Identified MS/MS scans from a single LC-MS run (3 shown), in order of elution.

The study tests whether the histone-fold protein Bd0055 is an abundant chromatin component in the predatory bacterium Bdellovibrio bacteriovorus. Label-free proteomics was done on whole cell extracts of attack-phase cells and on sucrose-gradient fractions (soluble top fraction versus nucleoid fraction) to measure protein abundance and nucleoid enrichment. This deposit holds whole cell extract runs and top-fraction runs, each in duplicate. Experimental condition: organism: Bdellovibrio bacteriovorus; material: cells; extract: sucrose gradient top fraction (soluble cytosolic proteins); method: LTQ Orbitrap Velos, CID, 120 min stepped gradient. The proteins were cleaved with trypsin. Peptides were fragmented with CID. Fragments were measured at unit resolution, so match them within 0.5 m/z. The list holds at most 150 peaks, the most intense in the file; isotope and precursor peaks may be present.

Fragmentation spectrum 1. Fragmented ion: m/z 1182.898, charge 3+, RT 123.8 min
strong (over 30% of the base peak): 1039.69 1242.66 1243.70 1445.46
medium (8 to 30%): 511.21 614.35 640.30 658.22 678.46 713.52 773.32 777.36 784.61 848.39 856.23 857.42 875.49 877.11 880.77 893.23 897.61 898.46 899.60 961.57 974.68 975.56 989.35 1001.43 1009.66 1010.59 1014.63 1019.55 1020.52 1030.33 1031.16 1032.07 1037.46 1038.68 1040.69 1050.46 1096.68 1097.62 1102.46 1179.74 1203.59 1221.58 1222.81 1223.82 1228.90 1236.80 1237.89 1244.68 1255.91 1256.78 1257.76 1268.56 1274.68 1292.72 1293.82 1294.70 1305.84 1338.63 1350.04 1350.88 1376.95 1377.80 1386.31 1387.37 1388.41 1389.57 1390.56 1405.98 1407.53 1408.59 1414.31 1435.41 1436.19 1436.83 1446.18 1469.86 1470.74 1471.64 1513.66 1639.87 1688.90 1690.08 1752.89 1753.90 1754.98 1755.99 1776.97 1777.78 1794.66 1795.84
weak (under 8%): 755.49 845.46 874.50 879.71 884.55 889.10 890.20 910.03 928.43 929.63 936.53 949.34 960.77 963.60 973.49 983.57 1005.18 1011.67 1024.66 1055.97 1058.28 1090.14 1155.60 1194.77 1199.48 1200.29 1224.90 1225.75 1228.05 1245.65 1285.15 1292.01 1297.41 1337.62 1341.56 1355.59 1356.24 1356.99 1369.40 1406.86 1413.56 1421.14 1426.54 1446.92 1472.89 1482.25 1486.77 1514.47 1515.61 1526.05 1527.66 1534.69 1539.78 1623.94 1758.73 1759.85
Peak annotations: 658.22 b5; 773.32 b6; 777.36 y7; 848.39 y8; 877.11 y17^2+; 961.57 y9; 1037.46 b8; 1039.69 b18^2+; 1096.68 b19^2+; 1221.58 b10; 1242.66 y12; 1243.70 y12 isotope; 1293.82 b23^2+; 1350.04 b24^2+; 1407.53 b12; 1408.59 b12 isotope; 1435.41 b26^2+; 1445.46 y27^2+; 1469.86 y14; 1470.74 b27^2+; 1513.66 y28^2+; 1534.69 b28^2+; 1752.89 y17; 1753.90 y17 isotope; 1794.66 b15; 1795.84 b15 isotope
Suggested sequence: ELDYHDTYLAADYSHPADNIPAILAVAQQM(+15.99)GK, probability 99%
Elemental formula: C157H236N40O52S; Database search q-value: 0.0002; Order not fixed by the main ion series: E1-Y4, T7-Y8, L9-A10, A11-D12, Y13-H15, P16-D18, P21-I23, Q29-K32

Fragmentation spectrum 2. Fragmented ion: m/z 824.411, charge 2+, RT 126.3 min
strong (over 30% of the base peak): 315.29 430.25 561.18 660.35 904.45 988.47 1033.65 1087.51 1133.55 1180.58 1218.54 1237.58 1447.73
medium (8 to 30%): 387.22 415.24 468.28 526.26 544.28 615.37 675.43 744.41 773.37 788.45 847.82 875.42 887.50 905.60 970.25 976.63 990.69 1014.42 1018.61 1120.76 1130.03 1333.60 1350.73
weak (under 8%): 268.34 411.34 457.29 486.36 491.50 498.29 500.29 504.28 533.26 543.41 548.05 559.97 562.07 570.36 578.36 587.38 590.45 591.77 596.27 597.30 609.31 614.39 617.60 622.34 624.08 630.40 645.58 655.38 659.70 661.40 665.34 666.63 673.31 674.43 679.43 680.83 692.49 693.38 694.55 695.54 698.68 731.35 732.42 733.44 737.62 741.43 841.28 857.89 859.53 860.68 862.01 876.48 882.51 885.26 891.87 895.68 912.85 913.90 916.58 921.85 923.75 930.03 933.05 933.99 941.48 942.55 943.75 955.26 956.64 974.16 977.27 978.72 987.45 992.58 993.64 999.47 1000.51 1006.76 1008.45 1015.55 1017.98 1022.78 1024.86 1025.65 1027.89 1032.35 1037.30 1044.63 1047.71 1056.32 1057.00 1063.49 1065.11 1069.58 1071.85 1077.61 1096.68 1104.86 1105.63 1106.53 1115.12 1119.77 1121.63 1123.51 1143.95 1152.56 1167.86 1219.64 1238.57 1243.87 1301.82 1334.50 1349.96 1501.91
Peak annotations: 315.29 y3; 387.22 y7^2+; 430.25 y4; 468.28 b5; 544.28 y5-NH3; 561.18 y5; 562.07 y5 isotope; 587.38 a6; 597.30 b6-H2O; 615.37 b6; 660.35 y6; 661.40 y6 isotope; 744.41 b7; 773.37 y7; 875.42 b8; 876.48 b8 isotope; 887.50 y8-NH3; 904.45 y8; 905.60 y8 isotope; 988.47 b9; 1033.65 y9; 1069.58 b10-H2O; 1087.51 b10; 1180.58 y10; 1218.54 b11; 1237.58 y11; 1238.57 y11 isotope; 1333.60 b12; 1334.50 b12 isotope; 1350.73 y12; 1447.73 y13
Suggested sequence: AEPLGFEMIVMDPAK, probability 99%
Elemental formula: C74H118N16O22S2; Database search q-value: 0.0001; Order not fixed by the main ion series: A1-E2, P13-K15

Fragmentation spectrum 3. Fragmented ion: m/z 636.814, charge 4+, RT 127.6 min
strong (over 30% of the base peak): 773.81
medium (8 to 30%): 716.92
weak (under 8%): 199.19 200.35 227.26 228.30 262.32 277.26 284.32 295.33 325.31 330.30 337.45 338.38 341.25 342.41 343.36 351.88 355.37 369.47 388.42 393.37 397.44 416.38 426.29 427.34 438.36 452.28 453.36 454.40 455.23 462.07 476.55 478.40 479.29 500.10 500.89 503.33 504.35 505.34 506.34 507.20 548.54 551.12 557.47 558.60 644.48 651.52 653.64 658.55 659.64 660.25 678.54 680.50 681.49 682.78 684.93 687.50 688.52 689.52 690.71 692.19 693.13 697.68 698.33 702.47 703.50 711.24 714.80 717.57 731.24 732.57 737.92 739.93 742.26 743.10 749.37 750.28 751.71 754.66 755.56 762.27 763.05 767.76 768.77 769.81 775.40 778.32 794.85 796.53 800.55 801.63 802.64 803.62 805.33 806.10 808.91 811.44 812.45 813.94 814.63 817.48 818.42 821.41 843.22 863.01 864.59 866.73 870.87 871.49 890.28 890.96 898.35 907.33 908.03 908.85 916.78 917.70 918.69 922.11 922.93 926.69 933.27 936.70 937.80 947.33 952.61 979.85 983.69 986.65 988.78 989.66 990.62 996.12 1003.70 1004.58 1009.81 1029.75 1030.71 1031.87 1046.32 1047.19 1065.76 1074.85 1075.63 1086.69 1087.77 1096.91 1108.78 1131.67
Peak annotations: 716.92 y17^3+; 754.66 y18^3+; 773.81 y19^3+; 811.44 y20^3+; 813.94 y13^2+; 907.33 y14^2+; 988.78 y15^2+; 1074.85 y17^2+
Suggested sequence: LIGLGDYWEDEHLWDYIAAHK, probability 90%
Elemental formula: C120H166N28O34; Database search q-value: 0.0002; Order not fixed by the main ion series: G5-D6, E9-K21